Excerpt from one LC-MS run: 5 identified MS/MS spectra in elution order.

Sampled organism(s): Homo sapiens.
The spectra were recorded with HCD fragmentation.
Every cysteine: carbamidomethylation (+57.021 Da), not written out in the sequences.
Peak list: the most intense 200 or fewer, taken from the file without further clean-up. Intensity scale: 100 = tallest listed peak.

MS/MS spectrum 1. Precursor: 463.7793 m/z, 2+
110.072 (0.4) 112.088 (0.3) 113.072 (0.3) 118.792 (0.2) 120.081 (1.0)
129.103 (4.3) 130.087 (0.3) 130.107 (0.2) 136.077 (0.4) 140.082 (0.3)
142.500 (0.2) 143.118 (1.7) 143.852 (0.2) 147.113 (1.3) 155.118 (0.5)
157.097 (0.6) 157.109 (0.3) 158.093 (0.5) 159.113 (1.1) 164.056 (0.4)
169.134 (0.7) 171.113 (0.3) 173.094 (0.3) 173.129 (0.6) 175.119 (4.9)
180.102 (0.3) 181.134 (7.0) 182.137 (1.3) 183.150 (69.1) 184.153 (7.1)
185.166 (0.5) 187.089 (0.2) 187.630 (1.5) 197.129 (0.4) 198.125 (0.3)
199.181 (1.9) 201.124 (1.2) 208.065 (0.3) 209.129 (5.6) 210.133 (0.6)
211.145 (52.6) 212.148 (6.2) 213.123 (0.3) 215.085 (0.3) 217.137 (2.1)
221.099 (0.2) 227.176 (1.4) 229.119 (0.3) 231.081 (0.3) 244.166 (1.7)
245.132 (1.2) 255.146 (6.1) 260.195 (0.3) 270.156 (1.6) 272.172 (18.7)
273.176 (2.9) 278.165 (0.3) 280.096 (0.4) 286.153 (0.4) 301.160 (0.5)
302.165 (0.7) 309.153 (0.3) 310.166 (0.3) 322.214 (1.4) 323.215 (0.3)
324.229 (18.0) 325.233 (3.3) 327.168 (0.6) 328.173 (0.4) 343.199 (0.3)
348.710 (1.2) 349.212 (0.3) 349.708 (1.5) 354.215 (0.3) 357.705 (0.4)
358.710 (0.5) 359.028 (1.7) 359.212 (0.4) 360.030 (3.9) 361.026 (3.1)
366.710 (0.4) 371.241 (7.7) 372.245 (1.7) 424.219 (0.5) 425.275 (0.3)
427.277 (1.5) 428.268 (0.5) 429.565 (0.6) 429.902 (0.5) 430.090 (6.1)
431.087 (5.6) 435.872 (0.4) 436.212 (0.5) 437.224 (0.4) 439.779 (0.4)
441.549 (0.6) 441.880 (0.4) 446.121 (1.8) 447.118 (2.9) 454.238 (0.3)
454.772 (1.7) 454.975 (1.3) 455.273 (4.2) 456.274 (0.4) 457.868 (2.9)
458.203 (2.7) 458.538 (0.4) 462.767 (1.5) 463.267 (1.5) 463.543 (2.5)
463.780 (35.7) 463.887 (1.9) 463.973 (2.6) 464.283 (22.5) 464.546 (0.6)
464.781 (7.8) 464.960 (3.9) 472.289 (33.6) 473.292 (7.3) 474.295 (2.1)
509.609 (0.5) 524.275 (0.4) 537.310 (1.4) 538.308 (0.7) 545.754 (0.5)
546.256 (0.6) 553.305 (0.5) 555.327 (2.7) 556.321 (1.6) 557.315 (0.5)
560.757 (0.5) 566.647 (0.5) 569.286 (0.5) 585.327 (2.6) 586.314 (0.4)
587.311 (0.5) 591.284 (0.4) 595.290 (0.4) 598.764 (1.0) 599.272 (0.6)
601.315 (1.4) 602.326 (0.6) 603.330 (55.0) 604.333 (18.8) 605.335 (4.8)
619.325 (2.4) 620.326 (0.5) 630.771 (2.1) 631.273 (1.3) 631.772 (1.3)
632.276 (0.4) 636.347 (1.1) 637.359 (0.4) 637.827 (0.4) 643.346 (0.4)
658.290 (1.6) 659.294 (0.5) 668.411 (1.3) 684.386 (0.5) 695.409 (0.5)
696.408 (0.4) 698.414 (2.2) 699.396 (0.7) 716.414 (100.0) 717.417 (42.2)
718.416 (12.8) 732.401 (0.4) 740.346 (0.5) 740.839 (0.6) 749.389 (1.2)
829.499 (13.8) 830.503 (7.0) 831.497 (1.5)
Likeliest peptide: PIIMTVPR
Assignment confidence: almost certain, 99%
Matched peaks: 716.414 y6, 183.150 a2, 603.330 y5, 211.145 b2, 717.417 y6 13C, 463.780 precursor++, 472.289 y4, 464.283 precursor++ 13C, 604.333 y5 13C, 272.172 y2, 324.229 b3, 829.499 y7, 718.416 y6 13C2, 464.781 precursor++ 13C2, 371.241 y3, 473.292 y4 13C, 184.153 a2 13C, 830.503 y7 13C, 212.148 b2 13C, 255.146 y2-NH3, 175.119 y1, 605.335 y5 13C2, 455.273 b4, 325.233 b3 13C, 273.176 y2 13C, 474.295 y4 13C2, 217.137 internal IM-CO, 199.181 internal II-CO, 454.772 precursor-H2O++, 372.245 y3 13C, 556.321 b5, 349.708 y6-H2O++, 427.277 a4, 227.176 internal II, 201.124 internal TV, 245.132 internal IM, 169.134 internal VP-CO, 302.165 y5++, 173.129 internal TV-CO, 358.710 y6++, 158.093 y1-NH3, 359.212 y6++ 13C, 197.129 internal VP, 456.274 b4 13C, 354.215 y3-NH3, 157.109 y1-H2O, 112.088 immonium R-NH3

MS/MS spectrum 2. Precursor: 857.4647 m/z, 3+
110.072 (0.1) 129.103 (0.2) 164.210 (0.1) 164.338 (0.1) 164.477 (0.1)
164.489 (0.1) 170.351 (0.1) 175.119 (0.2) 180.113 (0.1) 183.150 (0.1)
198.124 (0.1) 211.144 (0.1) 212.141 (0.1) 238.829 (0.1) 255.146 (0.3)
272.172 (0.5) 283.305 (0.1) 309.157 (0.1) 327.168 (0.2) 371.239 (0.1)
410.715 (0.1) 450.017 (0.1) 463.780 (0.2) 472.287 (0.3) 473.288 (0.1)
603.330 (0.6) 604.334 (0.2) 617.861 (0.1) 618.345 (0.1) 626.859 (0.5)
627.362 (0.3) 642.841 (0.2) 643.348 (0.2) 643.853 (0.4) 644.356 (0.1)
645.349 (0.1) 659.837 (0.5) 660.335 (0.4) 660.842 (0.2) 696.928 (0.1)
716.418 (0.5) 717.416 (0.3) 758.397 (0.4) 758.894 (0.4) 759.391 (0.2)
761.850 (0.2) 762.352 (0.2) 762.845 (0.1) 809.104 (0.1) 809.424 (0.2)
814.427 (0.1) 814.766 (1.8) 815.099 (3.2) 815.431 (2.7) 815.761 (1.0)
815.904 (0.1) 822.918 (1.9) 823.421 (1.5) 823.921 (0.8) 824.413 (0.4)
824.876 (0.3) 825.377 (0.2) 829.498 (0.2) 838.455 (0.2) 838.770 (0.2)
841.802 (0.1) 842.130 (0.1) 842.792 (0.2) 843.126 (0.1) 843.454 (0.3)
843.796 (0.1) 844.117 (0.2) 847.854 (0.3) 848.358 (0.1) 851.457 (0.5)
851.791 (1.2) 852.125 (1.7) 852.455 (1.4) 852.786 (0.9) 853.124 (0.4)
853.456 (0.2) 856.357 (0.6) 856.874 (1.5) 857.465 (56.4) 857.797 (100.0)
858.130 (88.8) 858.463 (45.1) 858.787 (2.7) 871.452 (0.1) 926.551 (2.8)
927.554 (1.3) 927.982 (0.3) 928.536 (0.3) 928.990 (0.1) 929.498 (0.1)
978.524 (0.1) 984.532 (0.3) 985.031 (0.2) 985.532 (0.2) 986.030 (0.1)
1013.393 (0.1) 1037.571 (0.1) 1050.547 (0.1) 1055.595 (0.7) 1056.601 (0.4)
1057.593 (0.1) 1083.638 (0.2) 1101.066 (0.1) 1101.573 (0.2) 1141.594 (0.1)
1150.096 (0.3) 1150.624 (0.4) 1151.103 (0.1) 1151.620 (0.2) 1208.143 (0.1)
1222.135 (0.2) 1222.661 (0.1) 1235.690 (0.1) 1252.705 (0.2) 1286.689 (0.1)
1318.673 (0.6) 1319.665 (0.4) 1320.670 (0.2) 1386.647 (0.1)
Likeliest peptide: (ac)-ARFFKLHERKCEPIIMTVPR
Assignment confidence: highly likely, 85%
Could also be: something else [less likely, 15%]
Matched peaks: 857.797 precursor+++ 13C, 858.130 precursor+++ 13C2, 857.465 precursor+++, 858.463 precursor+++ 13C3, 926.551 y8, 822.918 b12++, 852.125 precursor-NH3+++ 13C, 823.421 b12++ 13C, 852.455 precursor-NH3+++ 13C2, 927.554 y8 13C, 851.791 precursor-NH3+++, 852.786 precursor-NH3+++ 13C3, 823.921 b12++ 13C2, 1055.595 y9, 603.330 y5, 716.418 y6, 851.457 precursor-H2O+++, 272.172 y2, 1056.601 y9 13C, 758.894 b11++ 13C, 758.397 b11++, 255.146 y2-NH3, 472.287 y4, 1150.096 b18++, 984.532 b15++, 717.416 y6 13C, 927.982 b14++, 985.031 b15++ 13C, 829.498 y7, 759.391 b11++ 13C2, 604.334 y5 13C, 985.532 b15++ 13C2, 175.119 y1, 463.780 y8++, 371.239 y3, 211.144 internal PI, 814.427 b12-NH3++, 871.452 b13++, 986.030 b15++ 13C3, 1141.594 b18-NH3++, 183.150 internal PI-CO, 473.288 y4 13C, 1037.571 y9-H2O, 110.072 immonium H

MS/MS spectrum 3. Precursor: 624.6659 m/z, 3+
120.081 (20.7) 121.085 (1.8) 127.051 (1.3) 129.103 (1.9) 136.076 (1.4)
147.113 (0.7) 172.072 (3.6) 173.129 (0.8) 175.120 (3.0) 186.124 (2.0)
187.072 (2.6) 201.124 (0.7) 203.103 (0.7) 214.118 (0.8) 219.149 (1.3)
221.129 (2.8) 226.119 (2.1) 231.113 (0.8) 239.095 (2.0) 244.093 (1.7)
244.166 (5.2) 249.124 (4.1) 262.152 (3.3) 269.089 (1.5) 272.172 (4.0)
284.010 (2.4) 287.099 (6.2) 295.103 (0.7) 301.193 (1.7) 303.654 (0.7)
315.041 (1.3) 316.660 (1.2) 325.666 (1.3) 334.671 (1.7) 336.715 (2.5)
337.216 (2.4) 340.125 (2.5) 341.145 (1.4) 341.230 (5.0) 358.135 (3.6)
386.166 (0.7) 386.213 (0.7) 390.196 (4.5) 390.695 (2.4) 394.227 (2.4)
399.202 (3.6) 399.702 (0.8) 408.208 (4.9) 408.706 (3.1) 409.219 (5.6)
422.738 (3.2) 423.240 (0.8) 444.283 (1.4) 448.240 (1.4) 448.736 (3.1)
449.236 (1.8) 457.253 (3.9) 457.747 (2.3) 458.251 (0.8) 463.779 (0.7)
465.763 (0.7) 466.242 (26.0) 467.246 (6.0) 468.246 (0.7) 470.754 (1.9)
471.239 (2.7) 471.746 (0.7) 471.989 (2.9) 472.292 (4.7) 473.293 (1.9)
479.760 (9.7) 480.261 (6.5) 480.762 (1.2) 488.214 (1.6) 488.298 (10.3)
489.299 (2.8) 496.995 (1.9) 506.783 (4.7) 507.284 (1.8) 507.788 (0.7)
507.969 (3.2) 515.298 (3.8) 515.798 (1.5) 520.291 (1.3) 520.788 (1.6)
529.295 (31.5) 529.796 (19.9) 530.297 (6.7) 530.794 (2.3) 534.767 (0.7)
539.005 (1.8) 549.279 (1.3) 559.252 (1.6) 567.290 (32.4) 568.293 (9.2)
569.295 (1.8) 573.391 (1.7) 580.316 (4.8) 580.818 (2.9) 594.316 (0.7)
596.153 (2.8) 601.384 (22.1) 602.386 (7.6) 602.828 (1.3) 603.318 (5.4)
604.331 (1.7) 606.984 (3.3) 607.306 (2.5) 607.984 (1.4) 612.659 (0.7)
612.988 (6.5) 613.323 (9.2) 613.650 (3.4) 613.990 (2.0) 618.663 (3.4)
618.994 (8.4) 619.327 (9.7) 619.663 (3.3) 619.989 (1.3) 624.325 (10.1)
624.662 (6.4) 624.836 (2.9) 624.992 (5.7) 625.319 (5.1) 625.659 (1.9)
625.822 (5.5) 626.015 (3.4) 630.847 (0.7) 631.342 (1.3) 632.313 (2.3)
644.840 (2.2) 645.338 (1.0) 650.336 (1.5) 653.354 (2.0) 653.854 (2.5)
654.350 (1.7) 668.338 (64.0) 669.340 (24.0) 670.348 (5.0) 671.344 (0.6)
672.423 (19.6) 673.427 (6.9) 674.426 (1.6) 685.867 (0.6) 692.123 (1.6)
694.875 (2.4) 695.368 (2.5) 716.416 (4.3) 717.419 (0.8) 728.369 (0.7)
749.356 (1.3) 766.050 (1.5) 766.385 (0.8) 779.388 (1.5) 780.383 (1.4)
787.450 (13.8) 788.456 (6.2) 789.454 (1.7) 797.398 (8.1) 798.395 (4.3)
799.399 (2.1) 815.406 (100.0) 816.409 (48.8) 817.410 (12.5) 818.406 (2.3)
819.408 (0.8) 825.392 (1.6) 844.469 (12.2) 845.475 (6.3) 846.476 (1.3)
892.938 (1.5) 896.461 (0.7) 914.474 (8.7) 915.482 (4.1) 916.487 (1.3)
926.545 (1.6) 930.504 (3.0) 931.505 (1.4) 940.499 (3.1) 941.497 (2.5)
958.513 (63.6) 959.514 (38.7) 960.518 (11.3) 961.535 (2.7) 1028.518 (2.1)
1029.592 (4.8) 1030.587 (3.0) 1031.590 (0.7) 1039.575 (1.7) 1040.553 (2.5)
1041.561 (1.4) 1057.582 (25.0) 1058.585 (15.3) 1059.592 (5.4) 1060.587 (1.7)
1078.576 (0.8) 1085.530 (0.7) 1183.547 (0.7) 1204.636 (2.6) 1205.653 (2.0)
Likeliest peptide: RAIFLADGNVFTTGFSR
Assignment confidence: almost certain, 99%
Matched peaks: 815.406 y7, 668.338 y6, 958.513 b9, 816.409 y7 13C, 959.514 b9 13C, 567.290 y5, 529.295 b10++, 466.242 y4, 1057.582 b10, 669.340 y6 13C, 601.384 b5, 120.081 immonium F, 529.796 b10++ 13C, 672.423 b6, 1058.585 b10 13C, 787.450 b7, 817.410 y7 13C2, 844.469 b8, 960.518 b9 13C2, 488.298 b4, 619.327 precursor-NH3+++ 13C, 479.760 b9++, 568.293 y5 13C, 914.474 y8, 618.994 precursor-NH3+++, 797.398 y7-H2O, 602.386 b5 13C, 673.427 b6 13C, 530.297 b10++ 13C2, 480.261 b9++ 13C, 624.662 precursor+++, 845.475 b8 13C, 788.456 b7 13C, 287.099 internal DGN, 467.246 y4 13C, 624.992 precursor+++ 13C, 409.219 y3, 1059.592 b10 13C2, 670.348 y6 13C2, 341.230 b3, 408.208 y7++, 1029.592 a10, 798.395 y7-H2O 13C, 915.482 y8 13C, 249.124 internal FT, 399.202 y7-H2O++, 358.135 internal ADGN, 172.072 internal GN, 618.663 precursor-H2O+++, 619.663 precursor-NH3+++ 13C2, 262.152 y2, 422.738 b8++, 408.706 y7++ 13C, 448.736 y8-H2O++, 940.499 b9-H2O, 175.120 y1, 1030.587 a10 13C, 489.299 b4 13C, 221.129 internal FT-CO, 187.072 internal AD, 336.715 b6++, 653.854 b12++ 13C, 941.497 b9-H2O 13C, 1040.553 b10-NH3, 695.368 b13-NH3++, 394.227 b7++, 694.875 b13-H2O++, 530.794 b10++ 13C3, 818.406 y7 13C3, 644.840 b12-NH3++, 799.399 y7-H2O 13C2, 1028.518 y9, 653.354 b12++, 186.124 internal NV-CO, 470.754 b9-H2O++, 449.236 y8-H2O++ 13C, 569.295 y5 13C2, 121.085 immonium F 13C, 301.193 b5++, 244.093 internal ADG, 573.391 a5, 789.454 b7 13C2, 334.671 y6++, 1060.587 b10 13C3, 1039.575 b10-H2O, 520.788 b10-H2O++ 13C, 674.426 b6 13C2, 1041.561 b10-NH3 13C, 846.476 b8 13C2, 916.487 y8 13C2, 520.291 b10-H2O++, 549.279 y5-H2O, 325.666 y6-H2O++, 602.828 b11++, 480.762 b9++ 13C2, 645.338 b12-NH3++ 13C, 423.240 b8++ 13C, 231.113 internal FT-H2O, 399.702 y7-H2O++ 13C, 214.118 internal NV, 594.316 b11-NH3++, 203.103 internal TT, 896.461 y8-H2O, 1183.547 y11-NH3, 1085.530 y10, 386.166 internal DGNV, 468.246 y4 13C2, 1031.590 a10 13C2

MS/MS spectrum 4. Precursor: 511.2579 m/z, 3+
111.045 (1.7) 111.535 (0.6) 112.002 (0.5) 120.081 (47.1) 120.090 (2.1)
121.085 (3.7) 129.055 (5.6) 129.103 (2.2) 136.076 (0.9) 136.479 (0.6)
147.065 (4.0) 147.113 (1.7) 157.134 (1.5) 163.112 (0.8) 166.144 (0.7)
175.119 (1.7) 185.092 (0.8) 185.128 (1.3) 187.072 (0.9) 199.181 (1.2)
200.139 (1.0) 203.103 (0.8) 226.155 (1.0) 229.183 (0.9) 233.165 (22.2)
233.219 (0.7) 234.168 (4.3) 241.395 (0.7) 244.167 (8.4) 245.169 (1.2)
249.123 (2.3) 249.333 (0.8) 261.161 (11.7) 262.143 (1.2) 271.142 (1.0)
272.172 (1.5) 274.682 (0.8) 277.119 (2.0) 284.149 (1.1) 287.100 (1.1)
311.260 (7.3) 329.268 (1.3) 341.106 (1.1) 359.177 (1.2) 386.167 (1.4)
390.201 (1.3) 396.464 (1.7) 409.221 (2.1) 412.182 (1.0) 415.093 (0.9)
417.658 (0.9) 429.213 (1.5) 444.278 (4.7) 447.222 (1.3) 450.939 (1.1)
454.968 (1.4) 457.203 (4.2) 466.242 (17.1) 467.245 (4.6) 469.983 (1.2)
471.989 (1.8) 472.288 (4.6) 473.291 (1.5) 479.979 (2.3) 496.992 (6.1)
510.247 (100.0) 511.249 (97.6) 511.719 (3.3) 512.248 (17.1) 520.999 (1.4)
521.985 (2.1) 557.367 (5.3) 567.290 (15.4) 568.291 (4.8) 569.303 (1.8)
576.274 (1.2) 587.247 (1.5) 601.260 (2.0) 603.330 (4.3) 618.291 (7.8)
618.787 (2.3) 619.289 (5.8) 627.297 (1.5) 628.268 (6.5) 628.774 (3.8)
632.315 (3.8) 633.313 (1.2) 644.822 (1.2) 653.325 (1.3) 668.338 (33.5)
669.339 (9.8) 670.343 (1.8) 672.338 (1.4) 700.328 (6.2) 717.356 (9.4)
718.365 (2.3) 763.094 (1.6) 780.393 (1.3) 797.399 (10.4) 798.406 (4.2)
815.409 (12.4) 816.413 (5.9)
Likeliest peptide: FLADGNVFTTGFSR
Assignment confidence: almost certain, 99%
Matched peaks: 120.081 immonium F, 668.338 y6, 233.165 a2, 466.242 y4, 567.290 y5, 815.409 y7, 261.161 b2, 797.399 y7-H2O, 669.339 y6 13C, 717.356 b7, 618.291 b6, 700.328 b7-NH3, 816.413 y7 13C, 619.289 b6 13C, 568.291 y5 13C, 467.245 y4 13C, 234.168 a2 13C, 798.406 y7-H2O 13C, 121.085 immonium F 13C, 249.123 internal FT, 718.365 b7 13C, 409.221 y3, 601.260 b6-NH3, 670.343 y6 13C2, 175.119 y1, 429.213 b4-H2O, 627.297 y12-H2O++, 157.134 internal LA-CO, 386.167 internal DGNV, 447.222 b4, 185.128 internal LA, 284.149 y5++, 287.100 internal DGN, 271.142 internal GNV, 187.072 internal AD, 185.092 internal TT-H2O, 203.103 internal TT

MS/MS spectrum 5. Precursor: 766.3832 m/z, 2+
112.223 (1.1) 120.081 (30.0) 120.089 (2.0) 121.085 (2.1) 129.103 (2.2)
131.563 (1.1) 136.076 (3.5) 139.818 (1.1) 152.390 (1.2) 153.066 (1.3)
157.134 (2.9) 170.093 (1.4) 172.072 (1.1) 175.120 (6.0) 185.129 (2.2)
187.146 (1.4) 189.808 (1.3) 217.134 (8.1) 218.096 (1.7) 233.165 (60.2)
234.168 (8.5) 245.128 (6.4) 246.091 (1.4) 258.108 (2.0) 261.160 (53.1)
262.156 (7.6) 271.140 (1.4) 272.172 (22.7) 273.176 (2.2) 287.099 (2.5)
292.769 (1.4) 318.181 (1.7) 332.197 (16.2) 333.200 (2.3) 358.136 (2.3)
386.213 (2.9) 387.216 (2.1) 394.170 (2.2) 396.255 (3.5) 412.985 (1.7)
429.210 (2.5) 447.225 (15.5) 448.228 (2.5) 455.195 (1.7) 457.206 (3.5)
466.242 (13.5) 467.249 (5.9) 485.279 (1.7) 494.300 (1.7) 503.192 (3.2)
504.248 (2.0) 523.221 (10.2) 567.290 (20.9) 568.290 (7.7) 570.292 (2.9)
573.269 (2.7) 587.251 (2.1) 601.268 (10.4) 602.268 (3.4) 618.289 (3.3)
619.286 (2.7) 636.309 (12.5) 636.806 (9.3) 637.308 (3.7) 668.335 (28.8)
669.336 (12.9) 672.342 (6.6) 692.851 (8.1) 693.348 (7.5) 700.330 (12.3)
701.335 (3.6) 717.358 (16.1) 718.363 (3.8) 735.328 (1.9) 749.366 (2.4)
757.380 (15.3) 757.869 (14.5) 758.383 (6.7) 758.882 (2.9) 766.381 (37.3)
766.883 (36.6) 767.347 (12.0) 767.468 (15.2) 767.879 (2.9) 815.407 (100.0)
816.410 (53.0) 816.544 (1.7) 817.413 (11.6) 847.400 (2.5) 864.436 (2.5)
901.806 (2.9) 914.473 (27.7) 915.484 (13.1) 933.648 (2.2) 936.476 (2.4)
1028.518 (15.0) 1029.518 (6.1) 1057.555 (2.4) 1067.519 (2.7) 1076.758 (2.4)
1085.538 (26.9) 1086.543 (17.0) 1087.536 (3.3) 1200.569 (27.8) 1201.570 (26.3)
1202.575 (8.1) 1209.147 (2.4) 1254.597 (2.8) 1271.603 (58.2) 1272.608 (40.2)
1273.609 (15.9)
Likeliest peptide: FLADGNVFTTGFSR
Assignment confidence: almost certain, 99%
Matched peaks: 815.407 y7, 233.165 a2, 1271.603 y12, 261.160 b2, 816.410 y7 13C, 1272.608 y12 13C, 766.381 precursor++, 766.883 precursor++ 13C, 120.081 immonium F, 668.335 y6, 1200.569 y11, 914.473 y8, 1085.538 y10, 1201.570 y11 13C, 567.290 y5, 1086.543 y10 13C, 332.197 b3, 717.358 b7, 1273.609 y12 13C2, 447.225 b4, 757.380 precursor-H2O++, 1028.518 y9, 757.869 precursor-NH3++, 466.242 y4, 915.484 y8 13C, 669.336 y6 13C, 636.309 y12++, 700.330 b7-NH3, 817.413 y7 13C2, 601.268 b6-NH3, 636.806 y12++ 13C, 234.168 a2 13C, 692.851 y13++, 1202.575 y11 13C2, 568.290 y5 13C, 693.348 y13++ 13C, 245.128 y2-NH3, 1029.518 y9 13C, 175.120 y1, 467.249 y4 13C, 718.363 b7 13C, 637.308 y12++ 13C2, 701.335 b7-NH3 13C, 602.268 b6-NH3 13C, 618.289 b6, 157.134 internal LA-CO, 448.228 y4-H2O, 864.436 b8, 847.400 b8-NH3, 287.099 internal DGN, 429.210 b4-H2O, 333.200 b3 13C, 358.136 internal ADGN, 185.129 internal LA, 121.085 immonium F 13C, 504.248 b5, 271.140 internal GNV, 172.072 internal GN